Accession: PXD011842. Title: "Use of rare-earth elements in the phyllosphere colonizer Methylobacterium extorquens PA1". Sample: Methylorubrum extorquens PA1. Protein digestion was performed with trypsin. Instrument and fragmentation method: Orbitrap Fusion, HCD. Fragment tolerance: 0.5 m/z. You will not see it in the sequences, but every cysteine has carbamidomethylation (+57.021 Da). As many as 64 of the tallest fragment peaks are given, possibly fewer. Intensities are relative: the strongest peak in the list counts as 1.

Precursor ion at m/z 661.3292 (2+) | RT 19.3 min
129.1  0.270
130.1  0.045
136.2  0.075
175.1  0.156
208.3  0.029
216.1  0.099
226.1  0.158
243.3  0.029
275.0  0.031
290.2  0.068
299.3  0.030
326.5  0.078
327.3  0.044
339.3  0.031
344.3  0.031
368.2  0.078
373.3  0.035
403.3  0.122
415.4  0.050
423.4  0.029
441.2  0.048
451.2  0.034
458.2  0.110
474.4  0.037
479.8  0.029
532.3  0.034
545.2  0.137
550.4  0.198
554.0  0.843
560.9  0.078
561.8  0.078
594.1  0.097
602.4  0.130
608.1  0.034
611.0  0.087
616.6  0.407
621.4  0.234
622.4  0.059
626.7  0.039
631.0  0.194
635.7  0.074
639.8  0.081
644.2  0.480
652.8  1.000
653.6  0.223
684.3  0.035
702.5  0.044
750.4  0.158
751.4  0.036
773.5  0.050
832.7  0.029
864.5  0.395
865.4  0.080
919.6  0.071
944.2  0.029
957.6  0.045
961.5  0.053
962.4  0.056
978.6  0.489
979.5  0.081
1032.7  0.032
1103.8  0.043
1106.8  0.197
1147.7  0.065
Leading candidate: TNKNNEAFIDR
Reliability: 99%
Modifications: none
Mass error: +1.2 ppm
Share of listed intensity explained: 46%
Protein: PrkA family serine protein kinase (BK022_07615, A0A1S1P685)
Location: 319-329
Stretches of unproven order: none
Peak annotations:
129.1  0.270 none
130.1  0.045 none
136.2  0.075 none
175.1  0.156 y1
208.3  0.029 none
216.1  0.099 b2
226.1  0.158 none
243.3  0.029 none
275.0  0.031 none
290.2  0.068 y2
299.3  0.030 none
326.5  0.078 none
327.3  0.044 none
339.3  0.031 none
344.3  0.031 b3
368.2  0.078 none
373.3  0.035 none
403.3  0.122 y3
415.4  0.050 none
423.4  0.029 none
441.2  0.048 b4-NH3
451.2  0.034 none
458.2  0.110 b4
474.4  0.037 none
479.8  0.029 none
532.3  0.034 y4-H2O
545.2  0.137 none
550.4  0.198 y4
554.0  0.843 y9++
560.9  0.078 none
561.8  0.078 none
594.1  0.097 none
602.4  0.130 none
608.1  0.034 none
611.0  0.087 y10++
616.6  0.407 none
621.4  0.234 y5
622.4  0.059 y5 isotope
626.7  0.039 none
631.0  0.194 none
635.7  0.074 none
639.8  0.081 none
644.2  0.480 none
652.8  1.000 none
653.6  0.223 none
684.3  0.035 b6-NH3
702.5  0.044 none
750.4  0.158 y6
751.4  0.036 y6 isotope
773.5  0.050 none
832.7  0.029 none
864.5  0.395 y7
865.4  0.080 y7 isotope
919.6  0.071 b8
944.2  0.029 none
957.6  0.045 none
961.5  0.053 y8-NH3
962.4  0.056 none
978.6  0.489 y8
979.5  0.081 y8 isotope
1032.7  0.032 b9
1103.8  0.043 none
1106.8  0.197 y9
1147.7  0.065 b10